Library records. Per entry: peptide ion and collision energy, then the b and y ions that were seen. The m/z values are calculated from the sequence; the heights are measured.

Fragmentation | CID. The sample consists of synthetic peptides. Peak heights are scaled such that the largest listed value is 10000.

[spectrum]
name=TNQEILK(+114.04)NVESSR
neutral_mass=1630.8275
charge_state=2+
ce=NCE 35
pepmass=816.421
mz|rel_int|Ion
691.337|10000|y6
1046.559|7598|y8
933.475|7500|y7
478.226|5200|y4
941.505|3799|b7
1159.643|3701|y9
349.183|3401|y3
473.199|3201|b4
699.367|3201|b6
1154.616|2800|b9
1283.659|2800|b10
1288.686|2300|y10
586.283|2000|b5
577.294|1899|y5
685.849|1300|b11++
1457.723|1100|b12
344.156|1000|b3
642.333|1000|b10++
644.846|1000|y10++
708.876|1000|y11++
523.783|900|y8++
467.241|700|y7++
262.151|600|y2
1055.548|600|b8
765.897|500|y12++
1370.691|400|b11
471.256|300|b7++
528.278|300|b8++
729.365|200|b12++
1416.744|200|y11
580.325|100|y9++

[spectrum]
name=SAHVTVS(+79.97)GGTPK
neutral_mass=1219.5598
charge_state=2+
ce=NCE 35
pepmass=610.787
mz|rel_int|Ion
531.753|10000|y10++
296.135|6201|b3
395.204|6001|b4
826.371|4800|y8
244.166|3899|y2
595.320|3201|b6
925.439|3000|y9
459.256|2700|y5
496.251|2300|b5
567.271|1899|y11++
626.255|1700|y6
977.409|1700|b10
345.213|1100|y3
725.323|1000|y7
1074.462|900|b11
489.208|700|b10++
762.318|600|b7
876.361|600|b9
298.164|500|b6++
410.173|500|b8++
537.734|500|b11++
413.689|400|y8++
819.340|400|b8
402.235|200|y4
438.684|200|b9++
1062.498|200|y10
363.165|100|y7++
463.223|100|y9++

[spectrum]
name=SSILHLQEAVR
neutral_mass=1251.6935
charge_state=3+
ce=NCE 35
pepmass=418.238
mz|rel_int|Ion
539.822|10000|y9++
483.280|5400|y8++
426.738|1100|y7++
175.071|900|b2
583.338|900|y10++
474.267|700|y4
358.208|400|y6++
390.224|400|b7++
539.798|300|b10++
288.155|200|b3
345.224|200|y3
602.326|200|y5
715.410|200|y6
401.239|100|b4
651.382|100|b6

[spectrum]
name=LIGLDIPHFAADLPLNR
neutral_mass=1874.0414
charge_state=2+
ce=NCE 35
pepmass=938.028
mz|rel_int|Ion
1250.664|10000|y11
612.383|4500|y5
1263.673|2500|b12
869.484|1700|y8
824.944|1500|y15++
499.299|1400|y4
512.308|1300|b5
625.392|1200|b6
1016.552|1200|y9
1376.757|1100|b13
798.447|800|y7
1006.572|800|b9
577.309|700|y10++
682.378|700|y12++
1363.748|700|y12
1077.609|600|b10
1153.611|600|y10
727.410|500|y6
859.504|400|b8
1148.646|400|b11
1478.775|400|y13
739.891|300|y13++
796.433|200|y14++
881.486|100|y16++
1648.881|100|y15
1700.937|100|b16

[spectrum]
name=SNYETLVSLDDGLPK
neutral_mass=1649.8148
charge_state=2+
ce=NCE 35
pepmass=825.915
mz|rel_int|Ion
844.441|10000|y8
807.388|4199|b7
943.509|4099|y9
1407.664|3799|b13
644.325|2500|y6
757.409|2000|y7
708.320|1400|b6
1157.641|1400|y11
1056.594|1100|y10
244.166|1000|y2
894.420|800|b8
529.298|600|y5
1294.580|600|b12
1007.504|500|b9
1286.684|500|y12
1122.531|400|b10
414.271|300|y4
494.188|300|b4
595.236|300|b5
725.377|300|y13++
357.250|200|y3
365.146|200|b3
1237.558|200|b11
1449.747|200|y13

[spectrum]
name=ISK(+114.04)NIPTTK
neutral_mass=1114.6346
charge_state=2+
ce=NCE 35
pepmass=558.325
mz|rel_int|Ion
446.261|10000|y4
501.783|6201|y8++
670.388|5298|b5
458.267|4399|y7++
673.388|2300|y6
443.261|900|b3
915.526|700|y7
969.536|500|b8
1002.558|500|y8
248.160|400|y2
349.208|400|y3
868.489|300|b7
485.272|200|b8++
767.441|200|b6
201.123|100|b2

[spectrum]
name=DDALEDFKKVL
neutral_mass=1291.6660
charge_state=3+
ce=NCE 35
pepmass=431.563
mz|rel_int|Ion
531.759|10000|b9++
439.753|4099|y7++
496.295|3701|y8++
231.170|2300|y2
317.718|2100|y5++
375.231|1200|y6++
415.182|1000|b4
132.102|800|y1
302.098|800|b3
581.293|600|b10++
589.327|600|y10++
634.429|400|y5
359.265|200|y3
659.252|200|b6
749.456|200|y6
487.360|100|y4

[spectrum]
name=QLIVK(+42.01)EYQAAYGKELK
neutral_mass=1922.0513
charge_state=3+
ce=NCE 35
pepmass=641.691
mz|rel_int|Ion
735.385|10000|y12++
784.920|8101|y13++
841.462|5200|y14++
650.333|2500|y11++
585.811|1600|y10++
260.197|1400|y2
737.419|1200|y6
879.493|1000|y8
624.408|900|b5
574.356|700|y5
808.456|700|y7
832.438|600|b14++
898.004|500|y15++
242.150|400|b2
458.761|400|b7++
504.280|400|y9++
369.213|300|y6++
454.302|300|b4
888.980|300|b15++
355.234|200|b3
389.239|200|y3
404.732|200|y7++
440.250|200|y8++
1007.552|200|y9
1170.615|100|y10

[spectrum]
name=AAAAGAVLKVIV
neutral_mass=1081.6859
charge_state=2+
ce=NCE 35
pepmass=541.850
mz|rel_int|Ion
483.311|10000|b11++
852.530|6201|b10
426.769|2400|b10++
965.614|900|b11
377.235|700|b9++
753.462|700|b9
231.170|600|y2
625.367|500|b8
458.334|400|y4
571.418|400|y5
413.214|300|b6
512.283|300|b7
670.486|200|y6
798.545|200|y8
869.582|200|y9

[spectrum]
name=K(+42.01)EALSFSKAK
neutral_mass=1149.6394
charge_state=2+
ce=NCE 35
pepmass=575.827
mz|rel_int|Ion
851.499|10000|y8
667.377|5000|y6
371.193|4099|b3
780.461|3401|y7
300.155|2000|b2
1004.541|1500|b9
433.277|1000|y4
980.541|1000|y9
484.277|900|b4
218.150|500|y2
933.504|500|b8
346.245|300|y3
490.774|200|y9++
502.774|200|b9++
580.345|200|y5
805.409|200|b7
426.253|100|y8++
718.377|100|b6

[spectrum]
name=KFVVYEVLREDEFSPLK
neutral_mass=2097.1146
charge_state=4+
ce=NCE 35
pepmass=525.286
mz|rel_int|Ion
617.327|10000|y10++
666.862|9902|y11++
731.383|4099|y12++
474.307|3999|b4
754.393|3701|b12++
766.413|3301|b6
433.245|2900|b7++
444.282|2900|y4
444.910|2200|y11+++
542.279|2100|y13+++
503.265|2000|b12+++
637.371|2000|b5
560.785|1899|y9++
383.710|1801|b6++
591.350|1600|y5
608.324|1300|y15+++
357.250|1100|y3
487.924|1000|y12+++
489.787|1000|b8++
581.298|1000|b14+++
657.347|1000|y16+++
296.179|800|y5++
827.927|800|b13++
375.239|700|b3
689.872|700|b11++
411.887|600|y10+++
482.735|600|y8++
319.189|500|b5++
812.914|500|y13++
865.482|500|b7
552.287|400|b13+++
460.250|300|b11+++
567.837|300|b9++
575.302|300|y14+++
632.358|300|b10++
222.644|200|y4++
378.894|200|b9+++
651.344|200|b16+++
720.393|200|y6
871.443|200|b14++
237.657|100|b4++
374.193|100|y9+++
613.649|100|b15+++
862.449|100|y14++

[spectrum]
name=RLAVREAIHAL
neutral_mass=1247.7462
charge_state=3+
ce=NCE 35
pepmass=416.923
mz|rel_int|Ion
523.815|10000|b9++
455.285|4787|b8++
524.319|4574|y5
340.198|2873|y3
559.333|1809|b10++
203.139|1170|y2
398.743|851|b7++
132.102|532|y1
405.235|426|y7++
298.703|213|b5++